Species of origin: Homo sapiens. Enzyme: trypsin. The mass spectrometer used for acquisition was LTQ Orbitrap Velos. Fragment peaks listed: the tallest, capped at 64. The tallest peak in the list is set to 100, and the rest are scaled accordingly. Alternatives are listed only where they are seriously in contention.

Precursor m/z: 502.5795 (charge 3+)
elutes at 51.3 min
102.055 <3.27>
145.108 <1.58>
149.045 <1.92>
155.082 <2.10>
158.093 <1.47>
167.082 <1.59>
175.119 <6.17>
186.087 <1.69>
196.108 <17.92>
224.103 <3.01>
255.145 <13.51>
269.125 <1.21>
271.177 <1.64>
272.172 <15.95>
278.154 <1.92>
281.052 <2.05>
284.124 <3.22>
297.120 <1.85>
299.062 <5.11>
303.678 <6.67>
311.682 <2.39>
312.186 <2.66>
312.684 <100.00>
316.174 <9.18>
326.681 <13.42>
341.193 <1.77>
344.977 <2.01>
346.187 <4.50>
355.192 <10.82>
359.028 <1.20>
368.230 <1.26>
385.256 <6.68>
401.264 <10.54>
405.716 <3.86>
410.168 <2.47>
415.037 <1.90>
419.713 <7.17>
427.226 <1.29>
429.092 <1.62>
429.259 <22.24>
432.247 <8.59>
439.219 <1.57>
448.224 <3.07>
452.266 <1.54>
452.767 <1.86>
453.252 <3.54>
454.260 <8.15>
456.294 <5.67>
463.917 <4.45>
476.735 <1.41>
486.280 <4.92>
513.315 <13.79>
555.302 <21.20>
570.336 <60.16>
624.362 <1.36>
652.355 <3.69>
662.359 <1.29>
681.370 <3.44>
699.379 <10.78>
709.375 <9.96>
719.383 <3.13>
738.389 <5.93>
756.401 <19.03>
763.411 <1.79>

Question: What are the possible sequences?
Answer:
  [+144.1021]-GGGLGS[+79.9663]PGEGGALPR (confidence 99%)

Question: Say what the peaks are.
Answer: 102.055 [E immonium], 145.108 [whole tag], 155.082 [int(PG)], 158.093 [y1-NH3], 175.119 [y1], 186.087 [int(GGA)], 255.145 [y2-NH3], 272.172 [y2], 284.124 [int(PGE)], 316.174 [b3], 368.230 [y3-NH3], 385.256 [y3], 401.264 [a4], 427.226 [y9^2+], 429.259 [b4], 456.294 [y4], 486.280 [b5], 513.315 [y5], 555.302 [b6-H3PO4], 570.336 [y6], 652.355 [b7-H3PO4], 681.370 [y7-H2O], 699.379 [y7], 709.375 [b8-H3PO4], 738.389 [y8-H2O], 756.401 [y8]

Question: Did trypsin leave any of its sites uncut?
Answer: Zero.